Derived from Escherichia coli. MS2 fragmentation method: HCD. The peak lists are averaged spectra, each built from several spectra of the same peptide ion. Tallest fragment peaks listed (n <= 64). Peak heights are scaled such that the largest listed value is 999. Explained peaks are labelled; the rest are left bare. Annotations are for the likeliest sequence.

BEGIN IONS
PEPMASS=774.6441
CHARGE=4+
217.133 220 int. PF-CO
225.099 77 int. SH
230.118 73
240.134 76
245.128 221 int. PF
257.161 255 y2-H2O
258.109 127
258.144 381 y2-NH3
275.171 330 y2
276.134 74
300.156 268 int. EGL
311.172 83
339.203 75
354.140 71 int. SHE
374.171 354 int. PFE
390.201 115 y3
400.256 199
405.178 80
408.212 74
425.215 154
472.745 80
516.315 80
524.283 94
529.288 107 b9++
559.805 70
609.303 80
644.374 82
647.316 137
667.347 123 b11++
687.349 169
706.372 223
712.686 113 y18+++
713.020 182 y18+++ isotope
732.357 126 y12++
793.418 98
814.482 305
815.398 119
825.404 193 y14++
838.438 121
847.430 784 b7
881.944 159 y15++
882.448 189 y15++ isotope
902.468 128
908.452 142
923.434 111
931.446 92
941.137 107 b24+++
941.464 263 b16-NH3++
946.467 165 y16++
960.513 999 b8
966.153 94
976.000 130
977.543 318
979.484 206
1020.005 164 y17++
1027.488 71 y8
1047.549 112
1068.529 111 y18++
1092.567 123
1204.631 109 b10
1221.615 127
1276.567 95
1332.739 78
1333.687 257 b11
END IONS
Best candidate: SLVERFDIPFELVSHEGLTRNEHDQK
Match probability: 0.90
PTMs: none
Chemical formula: C136H211N39O44
Monoisotopic mass: 3094.5472 Da
Backbone bonds with an ion: 10 of 25
Protein match: Formyltetrahydrofolate deformylase (purU, P37051)
Residues: 126-151